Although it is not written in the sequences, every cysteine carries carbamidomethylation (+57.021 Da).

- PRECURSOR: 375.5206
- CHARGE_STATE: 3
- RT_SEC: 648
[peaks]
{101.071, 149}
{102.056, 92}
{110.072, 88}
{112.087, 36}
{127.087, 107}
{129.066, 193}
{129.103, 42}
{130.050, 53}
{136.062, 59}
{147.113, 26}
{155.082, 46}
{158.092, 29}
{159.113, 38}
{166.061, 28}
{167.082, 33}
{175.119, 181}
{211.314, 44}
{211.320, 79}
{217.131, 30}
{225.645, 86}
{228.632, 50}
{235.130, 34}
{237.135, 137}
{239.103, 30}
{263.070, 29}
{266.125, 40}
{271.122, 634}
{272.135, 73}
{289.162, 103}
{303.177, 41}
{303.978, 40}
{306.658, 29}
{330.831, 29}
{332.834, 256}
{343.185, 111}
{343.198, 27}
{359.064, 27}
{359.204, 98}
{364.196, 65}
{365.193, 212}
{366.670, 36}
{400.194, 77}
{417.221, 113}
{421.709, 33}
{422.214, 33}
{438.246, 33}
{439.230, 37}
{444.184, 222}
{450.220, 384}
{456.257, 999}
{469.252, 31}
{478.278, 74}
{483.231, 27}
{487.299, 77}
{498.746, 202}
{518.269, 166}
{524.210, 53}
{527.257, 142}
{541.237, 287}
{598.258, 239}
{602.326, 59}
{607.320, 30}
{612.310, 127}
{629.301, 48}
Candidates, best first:
1) AGPGDRDPPSR: 99%
Mods: none
Formula: C45H73N17O17
Monoisotopic mass: 1123.5370 Da
Precursor error: +2.6 ppm
Bond coverage: 8 of 10
What each peak is: 101.07 (a2), 112.09 (imm R-17), 129.07 (b2), 158.09 (y1-17), 175.12 (y1), 228.63 (y4^2), 332.83 (y9^3), 359.20 (y3), 364.20 (y6^2), 421.71 (y7^2), 422.21 (y7^2 M+1), 438.25 (y4-18), 439.23 (y4-17), 444.18 (int. GDRD), 450.22 (y8^2), 456.26 (y4), 498.75 (y9^2), 527.26 (y10^2), 541.24 (int. PGDRD)
Looks chimeric with: VHQLETQNR (3+, m/z 375.53): 237.14 (b2), 289.16 (y2), 365.19 (b3), 417.22 (y3), 478.28 (b4), 518.27 (y4), 607.32 (b5)

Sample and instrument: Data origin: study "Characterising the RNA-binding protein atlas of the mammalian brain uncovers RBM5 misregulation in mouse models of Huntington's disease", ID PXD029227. This one is from Mus musculus. Conditions of this sample: material: brain hemisphere dissociated cells; genotype: wild type (R6/2 littermate); treatment: UV cross-linked (254 nm); extract: oligo(dT) pull-down of RNA-bound peptides; method: Q Exactive HF, C18 nanoLC, DDA. Digestion protease: trypsin. Dissociation method: HCD.